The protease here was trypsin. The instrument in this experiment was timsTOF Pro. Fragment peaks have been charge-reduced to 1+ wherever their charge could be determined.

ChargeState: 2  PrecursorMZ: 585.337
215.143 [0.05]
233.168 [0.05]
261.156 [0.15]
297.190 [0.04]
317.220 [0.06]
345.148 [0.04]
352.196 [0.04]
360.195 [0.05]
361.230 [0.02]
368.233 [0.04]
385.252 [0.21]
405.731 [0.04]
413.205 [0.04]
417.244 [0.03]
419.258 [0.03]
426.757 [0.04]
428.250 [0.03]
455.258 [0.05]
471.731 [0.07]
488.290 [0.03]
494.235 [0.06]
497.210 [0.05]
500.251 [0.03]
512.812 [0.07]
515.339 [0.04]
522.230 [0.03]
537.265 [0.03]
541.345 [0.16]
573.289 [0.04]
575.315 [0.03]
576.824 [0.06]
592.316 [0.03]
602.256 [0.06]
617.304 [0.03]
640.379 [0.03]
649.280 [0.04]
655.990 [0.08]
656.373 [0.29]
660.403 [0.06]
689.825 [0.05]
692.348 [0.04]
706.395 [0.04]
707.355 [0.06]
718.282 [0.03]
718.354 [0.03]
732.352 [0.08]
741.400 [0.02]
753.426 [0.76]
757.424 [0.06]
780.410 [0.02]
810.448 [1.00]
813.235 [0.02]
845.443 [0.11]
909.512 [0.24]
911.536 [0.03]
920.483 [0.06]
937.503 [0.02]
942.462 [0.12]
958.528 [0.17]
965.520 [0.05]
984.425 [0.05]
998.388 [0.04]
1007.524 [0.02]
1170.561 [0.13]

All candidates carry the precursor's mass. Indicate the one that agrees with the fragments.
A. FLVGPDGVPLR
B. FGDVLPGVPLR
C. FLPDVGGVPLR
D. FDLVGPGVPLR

Option A, FLVGPDGVPLR. Tally of matched b and y ions: 10 for A, 2 for B, 5 for C and 2 for D.

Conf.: 99%
Ion assignments: 385.252 = y3 | 541.345 = y5 | 656.373 = y6 | 753.426 = y7 | 810.448 = y8 | 405.731 = y8(2+) | 909.512 = y9 | 455.258 = y9(2+) | 261.156 = b2 | 417.244 = b4 | 368.233 = y3-NH3 | 233.168 = a2 | 576.824 = precursor-NH3(2+)